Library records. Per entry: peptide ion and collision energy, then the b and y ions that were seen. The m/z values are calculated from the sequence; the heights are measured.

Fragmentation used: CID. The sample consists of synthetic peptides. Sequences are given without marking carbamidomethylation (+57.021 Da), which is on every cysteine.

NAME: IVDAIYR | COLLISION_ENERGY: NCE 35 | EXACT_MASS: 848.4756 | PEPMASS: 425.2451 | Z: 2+
#Mass,Rel. Int.,Annotation
213.160,28,b_2
328.187,5,b_3
338.182,6,y_2
399.224,4,b_4
451.266,6,y_3
512.308,3,b_5
522.303,7,y_4
637.330,100,y_5
736.399,4,y_6

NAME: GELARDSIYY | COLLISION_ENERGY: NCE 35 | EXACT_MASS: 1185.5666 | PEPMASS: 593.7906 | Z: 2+
#Mass,Rel. Int.,Annotation
182.081,8,y_1
345.145,49,y_2
458.229,5,y_3
500.759,14,y_8++
503.254,68,b_9++
527.294,14,b_5
545.261,5,y_4
565.280,11,y_9++
729.353,5,b_7
816.389,5,y_6
842.437,100,b_8
887.426,5,y_7
1000.510,5,y_8
1005.500,65,b_9

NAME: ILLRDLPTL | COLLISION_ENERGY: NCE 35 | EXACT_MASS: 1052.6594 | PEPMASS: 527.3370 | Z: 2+
#Mass,Rel. Int.,Annotation
227.175,7,b_2
233.150,3,y_2
330.202,69,y_3
340.259,1,b_3
411.266,15,b_7++
443.286,3,y_4
461.790,48,b_8++
470.795,3,y_8++
496.361,5,b_4
611.388,6,b_5
714.414,3,y_6
724.472,100,b_6
827.499,24,y_7
922.572,12,b_8
940.583,2,y_8

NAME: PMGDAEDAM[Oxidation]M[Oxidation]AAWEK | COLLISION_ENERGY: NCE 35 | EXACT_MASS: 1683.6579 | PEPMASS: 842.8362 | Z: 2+
#Mass,Rel. Int.,Annotation
276.155,12,y_2
401.149,50,b_4
462.235,50,y_3
472.186,19,b_5
533.272,44,y_4
601.229,44,b_6
604.309,25,y_5
716.256,88,b_7
728.790,12,y_13++
751.344,44,y_6
787.293,25,b_8
794.310,25,y_14++
898.380,31,y_7
934.328,12,b_9
969.417,100,y_8
1081.364,12,b_10
1084.444,81,y_9
1152.401,19,b_11
1213.486,50,y_10
1223.438,50,b_12
1284.524,56,y_11
1399.550,6,y_12
1409.517,19,b_13
1456.572,56,y_13
1538.560,19,b_14

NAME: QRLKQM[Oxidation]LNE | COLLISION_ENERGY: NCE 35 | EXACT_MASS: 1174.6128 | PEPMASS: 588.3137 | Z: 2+
#Mass,Rel. Int.,Annotation
262.103,15,y_2
285.167,15,b_2
457.766,31,b_7++
514.787,100,b_8++
522.223,15,y_4
526.346,46,b_4
650.281,15,y_5
654.405,15,b_5
778.376,15,y_6
801.440,23,b_6
891.460,8,y_7
914.524,15,b_7

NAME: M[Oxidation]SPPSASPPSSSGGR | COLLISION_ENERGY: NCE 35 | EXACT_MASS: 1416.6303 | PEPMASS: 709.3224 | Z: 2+
#Mass,Rel. Int.,Annotation
587.249,5,b_6
592.289,100,y_13++
647.311,2,y_7
674.281,11,b_7
744.363,22,y_8
831.396,9,y_9
902.433,3,y_10
1086.517,3,y_12
1183.570,3,y_13

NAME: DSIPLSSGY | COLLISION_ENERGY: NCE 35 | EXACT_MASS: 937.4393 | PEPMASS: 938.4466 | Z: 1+
#Mass,Rel. Int.,Annotation
326.135,1,y_3
413.167,3,y_4
526.251,4,y_5
613.319,4,b_6
623.304,100,y_6
700.351,5,b_7
736.388,3,y_7
757.373,6,b_8

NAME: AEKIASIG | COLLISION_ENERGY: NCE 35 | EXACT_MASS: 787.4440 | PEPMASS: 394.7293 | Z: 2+
#Mass,Rel. Int.,Annotation
189.123,10,y_2
201.087,57,b_2
257.155,1,b_5++
276.155,19,y_3
300.671,2,b_6++
329.182,6,b_3
347.193,10,y_4
357.213,90,b_7++
359.211,13,y_7++
442.266,13,b_4
460.277,12,y_5
513.303,36,b_5
588.372,100,y_6
600.335,43,b_6
713.419,7,b_7
717.414,5,y_7

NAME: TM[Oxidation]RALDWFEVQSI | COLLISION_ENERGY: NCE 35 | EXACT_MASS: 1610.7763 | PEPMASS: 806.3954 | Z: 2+
#Mass,Rel. Int.,Annotation
347.193,15,y_3
405.191,3,b_3
445.713,1,b_7++
446.261,9,y_4
476.229,3,b_4
519.247,2,b_8++
575.304,17,y_5
583.769,27,b_9++
589.313,24,b_5
633.303,48,b_10++
682.354,3,y_11++
697.332,100,b_11++
704.340,41,b_6
722.372,38,y_6
740.848,79,b_12++
890.419,51,b_7
908.451,22,y_7
1023.478,9,y_8
1037.487,54,b_8
1136.562,3,y_9
1166.530,47,b_9
1207.599,2,y_10
1265.598,99,b_10
1363.700,3,y_11
1393.657,12,b_11

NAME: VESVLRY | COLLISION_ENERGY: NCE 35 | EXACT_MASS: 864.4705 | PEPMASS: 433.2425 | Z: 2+
#Mass,Rel. Int.,Annotation
182.081,11,y_1
229.118,46,b_2
316.150,5,b_3
319.187,2,y_5++
338.182,5,y_2
342.706,9,b_6++
383.708,1,y_6++
415.219,13,b_4
451.266,15,y_3
528.303,1,b_5
550.335,7,y_4
637.367,100,y_5
684.404,15,b_6
766.409,5,y_6

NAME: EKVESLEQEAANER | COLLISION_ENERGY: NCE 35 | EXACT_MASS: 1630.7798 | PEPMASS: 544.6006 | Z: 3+
#Mass,Rel. Int.,Annotation
175.119,6,y_1
243.632,2,b_4++
245.124,2,y_4++
258.145,10,b_2
280.643,7,y_5++
304.162,11,y_2
343.690,2,b_6++
345.164,5,y_6++
357.213,8,b_3
408.211,6,b_7++
409.194,35,y_7++
418.204,43,y_3
472.240,77,b_8++
473.715,36,y_8++
486.256,20,b_4
489.242,100,y_4
530.257,11,y_9++
536.761,5,b_9++
560.279,99,y_5
572.280,51,b_10++
573.288,33,b_5
607.799,10,b_11++
638.294,12,y_11++
664.820,13,b_12++
686.372,18,b_6
687.828,17,y_12++
689.321,42,y_6
729.341,8,b_13++
751.876,13,y_13++
815.415,23,b_7
817.380,17,y_7
943.473,6,b_8
1072.516,2,b_9

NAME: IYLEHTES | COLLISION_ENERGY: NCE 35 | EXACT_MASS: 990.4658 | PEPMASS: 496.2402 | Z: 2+
#Mass,Rel. Int.,Annotation
235.092,1,y_2
277.155,46,b_2
336.140,1,y_3
358.167,2,y_6++
390.239,5,b_3
439.698,8,y_7++
443.719,34,b_7++
473.199,7,y_4
519.281,2,b_4
602.242,13,y_5
656.340,2,b_5
715.326,100,y_6
757.388,3,b_6
878.389,10,y_7
886.430,15,b_7

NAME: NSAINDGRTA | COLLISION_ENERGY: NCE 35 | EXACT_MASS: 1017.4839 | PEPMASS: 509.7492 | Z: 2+
#Mass,Rel. Int.,Annotation
191.103,8,y_2
202.082,42,b_2
273.119,54,b_3
373.693,6,y_7++
386.203,52,b_4
404.225,24,y_4
414.702,4,b_8++
452.728,12,y_9++
465.225,26,b_9++
500.246,12,b_5
519.252,18,y_5
615.273,18,b_6
633.295,100,y_6
746.379,50,y_7
817.416,32,y_8
828.396,14,b_8